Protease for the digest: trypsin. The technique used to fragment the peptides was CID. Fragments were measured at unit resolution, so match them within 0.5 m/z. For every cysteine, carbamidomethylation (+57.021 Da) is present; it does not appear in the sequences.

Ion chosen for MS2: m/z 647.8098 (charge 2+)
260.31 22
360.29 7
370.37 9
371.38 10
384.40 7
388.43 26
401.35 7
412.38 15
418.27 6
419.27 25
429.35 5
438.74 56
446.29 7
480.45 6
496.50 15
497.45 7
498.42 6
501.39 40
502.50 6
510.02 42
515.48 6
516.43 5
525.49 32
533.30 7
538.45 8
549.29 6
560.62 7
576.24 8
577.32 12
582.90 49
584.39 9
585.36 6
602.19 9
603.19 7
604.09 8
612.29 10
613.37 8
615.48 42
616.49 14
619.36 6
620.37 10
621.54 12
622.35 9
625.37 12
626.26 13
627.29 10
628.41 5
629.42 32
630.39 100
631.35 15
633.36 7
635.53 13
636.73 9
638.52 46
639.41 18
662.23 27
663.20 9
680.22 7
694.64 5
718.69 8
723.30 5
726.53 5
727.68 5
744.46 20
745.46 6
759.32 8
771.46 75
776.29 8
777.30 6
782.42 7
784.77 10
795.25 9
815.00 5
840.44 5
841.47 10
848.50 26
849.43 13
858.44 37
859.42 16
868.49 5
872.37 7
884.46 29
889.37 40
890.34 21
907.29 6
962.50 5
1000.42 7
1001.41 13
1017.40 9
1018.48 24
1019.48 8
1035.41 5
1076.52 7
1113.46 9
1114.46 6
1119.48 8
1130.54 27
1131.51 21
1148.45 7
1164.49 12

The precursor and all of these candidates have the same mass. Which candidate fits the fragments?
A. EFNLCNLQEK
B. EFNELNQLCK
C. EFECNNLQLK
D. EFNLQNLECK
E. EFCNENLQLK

The answer is E. Series b and y, matched ions: 6 for A, 7 for B, 12 for C, 7 for D and 14 for E.

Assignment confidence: very high, 99%
Fragment annotation:
ion	m/z
y2	260.31
y3-H2O	370.37
y3	388.43
b3-H2O	419.27
y4	501.39
y4 13C	502.50
y8²⁺	510.02
b4-H2O	533.30
y5	615.48
y5 13C	616.49
p-H2O²⁺	638.52
b5-H2O	662.23
b5	680.22
y6-H2O	726.53
y6	744.46
y6 13C	745.46
b6-H2O	776.29
y7-H2O	840.44
y7-NH3	841.47
y7	858.44
y7 13C	859.42
b7-H2O	889.37
b7	907.29
b8-H2O	1017.40
y8 or b8-NH3	1018.48
b8	1035.41
b9-H2O	1130.54